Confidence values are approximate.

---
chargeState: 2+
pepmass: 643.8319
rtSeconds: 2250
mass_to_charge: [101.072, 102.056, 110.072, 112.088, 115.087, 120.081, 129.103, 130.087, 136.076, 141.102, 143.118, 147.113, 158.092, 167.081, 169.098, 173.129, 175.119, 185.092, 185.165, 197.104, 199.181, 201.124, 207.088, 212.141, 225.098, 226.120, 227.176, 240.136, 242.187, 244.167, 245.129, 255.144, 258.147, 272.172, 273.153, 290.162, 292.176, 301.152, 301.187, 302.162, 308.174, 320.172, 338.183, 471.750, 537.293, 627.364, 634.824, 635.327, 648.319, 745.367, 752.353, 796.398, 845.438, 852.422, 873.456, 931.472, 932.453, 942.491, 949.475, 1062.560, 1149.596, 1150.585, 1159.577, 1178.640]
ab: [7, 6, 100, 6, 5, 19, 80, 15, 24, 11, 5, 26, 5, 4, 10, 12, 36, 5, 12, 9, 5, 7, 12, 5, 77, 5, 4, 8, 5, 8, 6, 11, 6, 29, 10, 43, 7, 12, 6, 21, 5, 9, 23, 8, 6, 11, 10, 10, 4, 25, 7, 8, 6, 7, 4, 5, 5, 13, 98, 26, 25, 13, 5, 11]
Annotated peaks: 110.072 is Imm-H, 112.088 is Imm-R-NH3, 120.081 is Imm-F, 158.092 is y1-NH3, 167.081 is PS-H2O internal, 173.129 is SL-CO internal, 175.119 is y1, 185.092 is PS internal, 197.104 is a2, 201.124 is SL internal, 207.088 is b2-H2O, 225.098 is b2, 255.144 is y2-NH3, 272.172 is y2, 320.172 is b3-H2O, 338.183 is b3, 634.824 is precursor-H2O²⁺, 635.327 is precursor-H2O²⁺ M+1, 852.422 is y8, 931.472 is y9-H2O, 932.453 is y9-NH3, 949.475 is y9, 1062.560 is y10, 1149.596 is y11
Putative IDs:
1. HSLPSTFASSPR (high)
Formula: C56H87N17O18
Theoretical neutral mass: 1285.6415 Da
Matched intensity: 53%
Bond coverage: 6 of 11
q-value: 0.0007
Protein's organism: Homo sapiens

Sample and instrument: This sample is of Homo sapiens origin. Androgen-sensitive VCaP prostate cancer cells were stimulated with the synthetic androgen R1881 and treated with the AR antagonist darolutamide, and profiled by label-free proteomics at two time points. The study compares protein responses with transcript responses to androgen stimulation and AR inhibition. Conditions of this sample: strain: VCaP; material: prostate cancer cell line. Proteins were proteolysed with trypsin. Tandem mass spectra were obtained on Q Exactive Plus by means of HCD fragmentation.